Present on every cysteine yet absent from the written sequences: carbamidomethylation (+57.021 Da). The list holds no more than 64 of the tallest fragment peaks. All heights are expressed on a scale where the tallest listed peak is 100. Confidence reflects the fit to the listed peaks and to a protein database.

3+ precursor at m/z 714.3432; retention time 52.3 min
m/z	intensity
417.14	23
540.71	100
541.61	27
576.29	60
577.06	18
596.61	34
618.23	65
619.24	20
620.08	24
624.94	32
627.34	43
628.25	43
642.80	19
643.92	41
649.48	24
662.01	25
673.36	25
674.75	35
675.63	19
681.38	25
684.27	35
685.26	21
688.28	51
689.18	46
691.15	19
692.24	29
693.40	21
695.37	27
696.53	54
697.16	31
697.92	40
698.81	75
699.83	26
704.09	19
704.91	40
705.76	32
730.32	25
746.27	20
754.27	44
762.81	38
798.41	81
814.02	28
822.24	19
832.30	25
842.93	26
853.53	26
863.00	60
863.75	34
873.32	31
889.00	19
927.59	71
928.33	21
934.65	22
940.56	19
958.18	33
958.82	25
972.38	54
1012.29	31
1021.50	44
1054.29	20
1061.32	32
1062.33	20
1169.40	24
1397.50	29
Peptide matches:
  VGMEEAQNMAPLHITESQR - 0.99
Calculated mass: 2140.0041 Da; Bond coverage: 10 of 18; Precursor neutral mass: 2140.008 Da
Explained peaks: y5 = 620.08; y9++ = 540.71; y10++ +A = 576.29; y12++ +NM = 698.81; y13++ +Q = 762.81; y14++ +A = 798.41; y15++ +E = 863.00; y16++ +E = 927.59; y18++ +GM = 1021.50; y18+++ = 681.38; b4 = 417.14; b10 = 1061.32; b13++ +PLH = 704.91; b12-H2O++ = 627.34; b10 isotope = 1062.33

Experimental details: The protease here was trypsin. Fragmentation type: CID. Low-resolution MS/MS; allow 0.5 m/z on fragment masses.